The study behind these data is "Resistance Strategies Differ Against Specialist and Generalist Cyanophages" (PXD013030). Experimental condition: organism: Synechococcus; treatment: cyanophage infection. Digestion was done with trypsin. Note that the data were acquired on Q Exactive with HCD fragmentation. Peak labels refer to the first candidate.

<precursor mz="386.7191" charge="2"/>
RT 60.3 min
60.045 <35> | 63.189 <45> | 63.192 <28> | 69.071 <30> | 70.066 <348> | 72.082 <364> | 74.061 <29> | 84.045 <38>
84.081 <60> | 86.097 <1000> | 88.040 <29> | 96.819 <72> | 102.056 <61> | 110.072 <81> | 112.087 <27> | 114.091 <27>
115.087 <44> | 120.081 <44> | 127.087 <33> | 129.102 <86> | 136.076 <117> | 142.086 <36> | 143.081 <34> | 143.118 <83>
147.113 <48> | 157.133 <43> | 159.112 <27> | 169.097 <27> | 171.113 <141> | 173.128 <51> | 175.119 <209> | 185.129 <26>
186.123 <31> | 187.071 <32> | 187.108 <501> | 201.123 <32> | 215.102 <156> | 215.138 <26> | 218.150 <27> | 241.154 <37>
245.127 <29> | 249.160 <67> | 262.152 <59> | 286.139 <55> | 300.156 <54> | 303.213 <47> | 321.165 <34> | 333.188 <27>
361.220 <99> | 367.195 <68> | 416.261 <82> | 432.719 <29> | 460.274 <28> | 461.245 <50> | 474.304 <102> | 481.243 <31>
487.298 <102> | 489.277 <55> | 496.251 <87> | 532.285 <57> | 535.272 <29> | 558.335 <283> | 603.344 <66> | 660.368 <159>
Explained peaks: 60.045 (imm S), 72.082 (imm V), 84.045 (imm Q-NH3), 112.087 (imm R-NH3), 114.091 (a1), 142.086 (b1), 175.119 (y1), 241.154 (b2), 245.127 (y2-NH3), 262.152 (y2), 333.188 (y3), 461.245 (y4), 532.285 (y5)
Rank 1: (ac)-VVAQASR (very high, 99%)
Chemical formula: C32H57N11O11 | Calculated monoisotopic mass: 771.4239 Da | Precursor error: -0.3 ppm | Matched intensity: 17% | Bonds covered: 6 of 6 | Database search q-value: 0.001 | Neutral mass: 771.424 Da | Order taken from the database: none